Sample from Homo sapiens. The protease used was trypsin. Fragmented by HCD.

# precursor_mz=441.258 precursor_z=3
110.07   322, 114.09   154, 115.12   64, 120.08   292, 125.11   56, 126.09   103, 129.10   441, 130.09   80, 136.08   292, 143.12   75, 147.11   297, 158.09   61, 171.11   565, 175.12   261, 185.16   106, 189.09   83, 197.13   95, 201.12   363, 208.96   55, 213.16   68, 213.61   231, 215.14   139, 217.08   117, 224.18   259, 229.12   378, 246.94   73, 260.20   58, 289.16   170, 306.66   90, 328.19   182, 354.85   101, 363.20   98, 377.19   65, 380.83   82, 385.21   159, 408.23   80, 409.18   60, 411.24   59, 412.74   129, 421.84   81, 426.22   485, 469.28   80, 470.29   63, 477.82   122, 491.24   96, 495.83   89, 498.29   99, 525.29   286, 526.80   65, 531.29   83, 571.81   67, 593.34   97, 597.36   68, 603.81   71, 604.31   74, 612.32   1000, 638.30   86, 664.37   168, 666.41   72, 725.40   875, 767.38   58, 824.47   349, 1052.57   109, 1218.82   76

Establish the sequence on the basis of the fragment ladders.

Converting the precursor at m/z 441.258 (3+) to neutral mass gives 1320.752 Da.

From the C-terminus, the y series, with water plus one proton (19.018) as its origin:
y1 175.12: +156.10 = R
y2 289.16: +114.04 = N
y3 426.22: +137.06 = H
y4 525.29: +99.07 = V
y5 612.32: +87.03 = S
y6 725.40: +113.08 = L/I
y7 824.47: +99.07 = V
Difference between MH+ and the last y ion: 497.29 = a stretch of undetermined residues

The b ions, taken from the N-terminus, build up from a proton (1.007):
b ion 385.21: +384.20 = a stretch of undetermined residues
b ion 498.29: +113.08 = L/I
b ion 597.36: +99.07 = V

From these steps alone: (384.20 Da)LVLSVHNR. Each L may be isoleucine.

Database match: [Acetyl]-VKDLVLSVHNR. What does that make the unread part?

384.20 Da is [Acetyl]-VKD, whose residues add up to 384.201.
Whole peptide: calculated 1320.751 Da, measured 1320.752.

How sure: near certain
Annotated peaks: immonium H at 110.07; a1 at 114.09; y1-17 at 158.09; y1 at 175.12; internal LV-28 at 185.16; internal LS at 201.12; internal LV at 213.16; y3^2 at 213.61; internal DL at 229.12; y2 at 289.16; y5^2 at 306.66; internal DLV at 328.19; y6^2 at 363.20; b3 at 385.21; y7^2 at 412.74; y3 at 426.22; y8^2 at 469.28; b4 at 498.29; y4 at 525.29; y9^2 at 526.80; b5 at 597.36; y5 at 612.32; y6 at 725.40; y7 at 824.47